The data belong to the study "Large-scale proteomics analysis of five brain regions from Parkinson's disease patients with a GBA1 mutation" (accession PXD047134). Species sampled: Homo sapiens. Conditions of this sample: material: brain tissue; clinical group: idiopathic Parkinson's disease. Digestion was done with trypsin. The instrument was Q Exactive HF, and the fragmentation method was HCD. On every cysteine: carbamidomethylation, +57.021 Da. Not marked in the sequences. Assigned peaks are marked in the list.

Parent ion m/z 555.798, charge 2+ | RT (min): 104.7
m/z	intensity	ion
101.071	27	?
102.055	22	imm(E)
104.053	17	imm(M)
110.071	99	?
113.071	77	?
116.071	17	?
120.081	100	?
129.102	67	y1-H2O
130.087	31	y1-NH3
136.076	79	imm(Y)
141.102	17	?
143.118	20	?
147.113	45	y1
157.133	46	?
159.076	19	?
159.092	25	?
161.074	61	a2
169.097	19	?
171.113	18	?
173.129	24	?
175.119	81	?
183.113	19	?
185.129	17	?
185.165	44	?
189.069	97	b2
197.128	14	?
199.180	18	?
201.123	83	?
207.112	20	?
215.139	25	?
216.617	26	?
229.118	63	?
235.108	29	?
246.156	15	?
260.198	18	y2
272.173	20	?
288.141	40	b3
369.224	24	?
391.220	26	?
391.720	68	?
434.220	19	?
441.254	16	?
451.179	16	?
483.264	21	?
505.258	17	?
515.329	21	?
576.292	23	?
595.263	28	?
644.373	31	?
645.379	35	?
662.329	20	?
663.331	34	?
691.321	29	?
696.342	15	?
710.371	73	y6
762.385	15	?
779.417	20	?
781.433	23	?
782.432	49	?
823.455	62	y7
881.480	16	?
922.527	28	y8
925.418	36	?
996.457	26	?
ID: GMVLSAEYIK [very high]
Molecular formula: C50H83N11O15S | Theoretical neutral mass: 1109.5791 Da | Protein match: Diacylglycerol lipase-alpha (DAGLA, Q9Y4D2)